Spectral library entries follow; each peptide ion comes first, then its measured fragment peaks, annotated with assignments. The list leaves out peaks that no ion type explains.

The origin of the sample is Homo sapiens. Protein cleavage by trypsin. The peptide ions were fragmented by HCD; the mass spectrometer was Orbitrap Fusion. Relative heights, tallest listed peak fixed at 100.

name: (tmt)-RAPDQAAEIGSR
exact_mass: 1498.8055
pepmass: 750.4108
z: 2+
moz: [175.119,230.170,302.145,386.270,432.256,457.309,534.786,591.327,652.360,663.347,669.388,741.404,741.898,814.411,831.432,1040.564,1043.511,1051.538,1068.564,1114.548]
intensity: [9,4,3,11,16,5,7,3,6,4,37,21,100,3,37,6,12,4,15,18]
ann: ["y1","whole tag","y3-NH3","b1","y4","b2","b8^2","b9^2","b4-NH3","b11^2","b4","precursor-H2O^2","precursor-NH3^2","y8-NH3","y8","a8","y10","b8-NH3","b8","y11"]
Assignment confidence: 99%